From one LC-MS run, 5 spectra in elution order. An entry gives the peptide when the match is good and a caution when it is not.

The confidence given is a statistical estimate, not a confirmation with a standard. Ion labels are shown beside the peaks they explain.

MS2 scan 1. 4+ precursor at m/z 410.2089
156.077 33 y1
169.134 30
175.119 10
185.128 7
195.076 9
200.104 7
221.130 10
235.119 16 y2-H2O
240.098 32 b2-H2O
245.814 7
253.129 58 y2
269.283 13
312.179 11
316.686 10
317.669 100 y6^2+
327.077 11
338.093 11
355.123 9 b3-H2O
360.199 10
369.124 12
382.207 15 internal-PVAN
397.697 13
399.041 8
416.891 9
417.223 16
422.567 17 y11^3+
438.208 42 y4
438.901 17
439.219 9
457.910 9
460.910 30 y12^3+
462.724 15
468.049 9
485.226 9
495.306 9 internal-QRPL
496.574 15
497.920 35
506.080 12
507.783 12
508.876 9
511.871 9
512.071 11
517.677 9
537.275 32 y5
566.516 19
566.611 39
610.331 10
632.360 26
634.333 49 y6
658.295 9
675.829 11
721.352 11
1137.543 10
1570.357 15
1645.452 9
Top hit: EQDQRPLHPVANPH
Estimated probability: 0.99
Matched intensity: 45%; Backbone bonds with an ion: 7 of 13; Order taken from the database: E1-Q2, Q4-H8, A11-N12

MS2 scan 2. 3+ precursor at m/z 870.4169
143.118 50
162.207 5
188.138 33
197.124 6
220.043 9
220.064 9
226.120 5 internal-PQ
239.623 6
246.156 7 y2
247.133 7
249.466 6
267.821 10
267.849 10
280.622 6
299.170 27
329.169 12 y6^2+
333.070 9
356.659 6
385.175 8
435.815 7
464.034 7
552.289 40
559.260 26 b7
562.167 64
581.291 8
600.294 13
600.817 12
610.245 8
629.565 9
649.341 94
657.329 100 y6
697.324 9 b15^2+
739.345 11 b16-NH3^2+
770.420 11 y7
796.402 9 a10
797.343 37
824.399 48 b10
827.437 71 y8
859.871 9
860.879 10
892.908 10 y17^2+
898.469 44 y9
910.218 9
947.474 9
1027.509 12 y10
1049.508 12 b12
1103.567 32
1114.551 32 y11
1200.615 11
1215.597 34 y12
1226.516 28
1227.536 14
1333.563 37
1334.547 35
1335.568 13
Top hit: GGGGSSRPPAPQENTTSEAGLPQGEAR as its M+1 isotope
Estimated probability: 0.90
Matched intensity: 39%; Backbone bonds with an ion: 11 of 26; Order taken from the database: G1-R7, P8-A10, P11-Q12, E13-T15, P22-E25, A26-R27

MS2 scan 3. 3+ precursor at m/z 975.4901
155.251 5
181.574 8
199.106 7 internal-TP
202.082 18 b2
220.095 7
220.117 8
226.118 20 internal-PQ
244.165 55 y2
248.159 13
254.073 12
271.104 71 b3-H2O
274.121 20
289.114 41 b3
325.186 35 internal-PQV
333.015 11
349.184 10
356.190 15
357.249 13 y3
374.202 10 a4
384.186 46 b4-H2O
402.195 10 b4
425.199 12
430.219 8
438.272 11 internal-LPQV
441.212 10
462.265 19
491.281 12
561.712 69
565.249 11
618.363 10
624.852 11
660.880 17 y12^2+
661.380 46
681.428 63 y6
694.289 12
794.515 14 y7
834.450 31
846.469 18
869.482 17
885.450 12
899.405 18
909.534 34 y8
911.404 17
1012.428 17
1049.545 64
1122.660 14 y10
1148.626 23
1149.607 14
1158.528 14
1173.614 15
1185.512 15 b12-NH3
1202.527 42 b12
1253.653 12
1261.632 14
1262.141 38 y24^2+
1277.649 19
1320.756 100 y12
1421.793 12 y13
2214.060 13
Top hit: SNSIPQ[+0.9840]SQTGNSETATPTNVDLPQVIPK
Estimated probability: 0.30
Other candidates: SNSIPQSQ[+0.9840]TGNSETATPTNVDLPQVIPK (prob. 0.30); SNSIPQSQTGN[+0.9840]SETATPTNVDLPQVIPK (prob. 0.20); SNSIPQSQTGNSETATPTNVDLPQVIPK as its M+1 isotope (prob. 0.10)

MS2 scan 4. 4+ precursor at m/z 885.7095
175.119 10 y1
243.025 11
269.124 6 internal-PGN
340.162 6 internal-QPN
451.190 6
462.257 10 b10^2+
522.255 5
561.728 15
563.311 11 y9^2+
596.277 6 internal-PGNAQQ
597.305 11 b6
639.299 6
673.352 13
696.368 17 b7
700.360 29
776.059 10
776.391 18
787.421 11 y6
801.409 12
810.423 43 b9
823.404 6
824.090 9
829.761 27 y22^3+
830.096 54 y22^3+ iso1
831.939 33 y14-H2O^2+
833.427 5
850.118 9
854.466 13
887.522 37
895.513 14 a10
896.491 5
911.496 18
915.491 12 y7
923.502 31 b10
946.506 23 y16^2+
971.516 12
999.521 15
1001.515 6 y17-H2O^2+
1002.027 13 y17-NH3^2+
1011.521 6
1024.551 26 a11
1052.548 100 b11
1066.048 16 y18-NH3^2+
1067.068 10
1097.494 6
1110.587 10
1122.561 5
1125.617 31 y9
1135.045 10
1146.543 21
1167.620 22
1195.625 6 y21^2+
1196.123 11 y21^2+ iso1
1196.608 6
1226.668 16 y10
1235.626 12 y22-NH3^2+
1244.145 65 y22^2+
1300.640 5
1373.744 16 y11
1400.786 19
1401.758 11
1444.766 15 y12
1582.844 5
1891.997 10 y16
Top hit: SRPQGAVGGLEPGNAQQPNVHAFTPLQLQELER as its M+1 isotope
Estimated probability: 0.90
Matched intensity: 63%; Backbone bonds with an ion: 14 of 32; Order taken from the database: S1-A6, G13-Q17, P18-H21, P25-L26, L28-E32

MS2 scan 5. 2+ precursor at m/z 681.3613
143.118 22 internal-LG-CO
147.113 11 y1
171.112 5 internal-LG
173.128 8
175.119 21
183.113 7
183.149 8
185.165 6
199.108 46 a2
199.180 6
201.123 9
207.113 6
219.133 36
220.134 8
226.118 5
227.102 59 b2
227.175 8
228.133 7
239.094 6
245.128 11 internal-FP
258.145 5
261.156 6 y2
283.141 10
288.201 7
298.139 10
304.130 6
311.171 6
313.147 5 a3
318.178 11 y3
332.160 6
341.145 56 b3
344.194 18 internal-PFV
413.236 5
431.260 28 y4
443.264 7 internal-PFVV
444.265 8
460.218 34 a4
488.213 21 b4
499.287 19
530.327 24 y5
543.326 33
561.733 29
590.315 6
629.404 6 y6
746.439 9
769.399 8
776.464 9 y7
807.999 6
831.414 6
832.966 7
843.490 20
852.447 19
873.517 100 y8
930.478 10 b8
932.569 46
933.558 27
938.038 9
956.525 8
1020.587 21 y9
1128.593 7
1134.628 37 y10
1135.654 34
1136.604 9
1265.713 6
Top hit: PENFPFVVLGNK as its M+1 isotope
Estimated probability: 0.90
Matched intensity: 52%; Backbone bonds with an ion: 10 of 11; Order taken from the database: P1-E2

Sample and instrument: This sample is of Homo sapiens origin. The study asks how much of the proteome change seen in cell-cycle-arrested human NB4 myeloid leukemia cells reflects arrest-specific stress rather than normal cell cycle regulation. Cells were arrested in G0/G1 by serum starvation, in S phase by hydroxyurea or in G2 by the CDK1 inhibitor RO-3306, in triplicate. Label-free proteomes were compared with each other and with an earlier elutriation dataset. Urea lysis, TCEP/iodoacetamide, Lys-C then trypsin digestion, C18 desalting, hSAX fractionation pooled into 4 fractions; nanoLC C18 50 cm, 220 min gradient, Q Exactive Top10 HCD, label-free quantification. Peptides were fragmented with HCD.